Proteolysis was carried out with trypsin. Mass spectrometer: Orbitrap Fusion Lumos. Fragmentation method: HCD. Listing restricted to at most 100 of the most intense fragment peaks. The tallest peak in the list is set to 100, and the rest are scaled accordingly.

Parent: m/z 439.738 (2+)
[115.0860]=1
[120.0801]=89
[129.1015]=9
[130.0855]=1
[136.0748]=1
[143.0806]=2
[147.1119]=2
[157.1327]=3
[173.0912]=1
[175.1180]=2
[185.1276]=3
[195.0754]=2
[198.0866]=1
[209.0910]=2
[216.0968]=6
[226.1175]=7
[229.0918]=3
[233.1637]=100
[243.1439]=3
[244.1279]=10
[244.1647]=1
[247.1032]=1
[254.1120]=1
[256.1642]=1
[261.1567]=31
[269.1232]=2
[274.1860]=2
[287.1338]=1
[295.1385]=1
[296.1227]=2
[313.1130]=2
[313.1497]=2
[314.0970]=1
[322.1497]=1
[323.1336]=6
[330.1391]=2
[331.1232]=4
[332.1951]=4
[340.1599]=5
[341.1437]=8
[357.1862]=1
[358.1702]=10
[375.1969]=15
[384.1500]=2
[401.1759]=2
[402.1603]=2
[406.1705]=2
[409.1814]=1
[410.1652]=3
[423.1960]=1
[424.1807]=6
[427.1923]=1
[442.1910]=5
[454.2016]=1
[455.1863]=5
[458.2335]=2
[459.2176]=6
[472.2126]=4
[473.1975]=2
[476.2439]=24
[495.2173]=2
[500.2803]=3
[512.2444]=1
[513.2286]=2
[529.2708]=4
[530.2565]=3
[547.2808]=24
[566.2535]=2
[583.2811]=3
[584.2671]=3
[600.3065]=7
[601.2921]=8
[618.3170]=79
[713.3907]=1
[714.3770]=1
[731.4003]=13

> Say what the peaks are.
- 147.1119: y1+ +K
- 375.1969: y3+ +NN
- 476.2439: y4+ +T
- 547.2808: y5+ +A
- 731.4003: y7+ +LA
- 261.1567: b2+ +FL
- 332.1951: b3+ +A
- 618.3170: b6+ +ATN
- 129.1015: y1-H2O+
- 130.0855: y1-NH3+
- 243.1439: y2-H2O+
- 244.1279: y2-NH3+
- 357.1862: y3-H2O+
- 358.1702: y3-NH3+
- 458.2335: y4-H2O+
- 459.2176: y4-NH3+
- 529.2708: y5-H2O+
- 530.2565: y5-NH3+
- 713.3907: y7-H2O+
- 714.3770: y7-NH3+
- 600.3065: b6-H2O+
- 601.2921: b6-NH3+
- 233.1637: a2+
- 115.0860: internal-AA-CO
- 143.0806: internal-AA
- 157.1327: internal-LA-CO
- 173.0912: internal-AT
- 185.1276: internal-LA
- 198.0866: internal-TN-H2O
- 216.0968: internal-TN
- 229.0918: internal-NN
- 256.1642: internal-LAA
- 269.1232: internal-ATN-H2O
- 287.1338: internal-ATN
- 330.1391: internal-TNN
- 401.1759: internal-ATNN
- 120.0801: F immonium

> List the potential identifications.
FLAATNNK [0.99]

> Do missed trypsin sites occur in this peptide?
Count: 0.

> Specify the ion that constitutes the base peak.
At m/z 233.1637 the ion is a2+, which denotes the first 2 residues (FL), charge 1+, minus CO.

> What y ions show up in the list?
y1, y3, y4, y5 and y7.

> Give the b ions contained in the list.
b2, b3 and b6.